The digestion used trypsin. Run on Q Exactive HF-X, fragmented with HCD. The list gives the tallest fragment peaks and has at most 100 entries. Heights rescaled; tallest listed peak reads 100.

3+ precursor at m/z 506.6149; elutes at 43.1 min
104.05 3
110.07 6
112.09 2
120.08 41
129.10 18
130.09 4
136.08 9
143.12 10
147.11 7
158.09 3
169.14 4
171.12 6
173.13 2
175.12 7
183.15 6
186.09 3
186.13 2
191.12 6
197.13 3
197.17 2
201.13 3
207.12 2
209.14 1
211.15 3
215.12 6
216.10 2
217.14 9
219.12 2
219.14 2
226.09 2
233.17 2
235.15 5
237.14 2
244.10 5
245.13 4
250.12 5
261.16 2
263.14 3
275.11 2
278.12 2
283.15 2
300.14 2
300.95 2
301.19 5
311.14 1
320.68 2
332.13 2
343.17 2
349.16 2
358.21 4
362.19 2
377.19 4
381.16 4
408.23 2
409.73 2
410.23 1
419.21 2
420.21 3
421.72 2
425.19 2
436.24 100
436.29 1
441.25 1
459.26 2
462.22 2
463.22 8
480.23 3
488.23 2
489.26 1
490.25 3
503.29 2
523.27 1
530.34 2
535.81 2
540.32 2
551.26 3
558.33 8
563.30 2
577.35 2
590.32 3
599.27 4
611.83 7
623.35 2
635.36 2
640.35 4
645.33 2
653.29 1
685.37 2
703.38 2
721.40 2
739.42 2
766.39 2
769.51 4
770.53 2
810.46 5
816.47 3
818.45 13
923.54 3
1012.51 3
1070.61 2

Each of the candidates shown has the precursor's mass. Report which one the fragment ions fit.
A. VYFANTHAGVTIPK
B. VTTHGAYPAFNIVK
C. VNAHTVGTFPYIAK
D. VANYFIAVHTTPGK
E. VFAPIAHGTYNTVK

Answer: D
Number of matched b and y ions: 3 for A, 2 for B, 2 for C, 11 for D and 1 for E.

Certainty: high, 99%
Peak labels:
imm. H 110.07
imm. F 120.08
y1-H2O 129.10
y1-NH3 130.09
imm. Y 136.08
a2 143.12
y1 147.11
b2 171.12
y2-H2O 186.13
y3 301.19
y6++ 320.68
ANY internal 349.16
NYF internal 425.19
y5 503.29
y10++ 535.81
y6 640.35
y7 739.42
y8 810.46
y9 923.54
y10 1070.61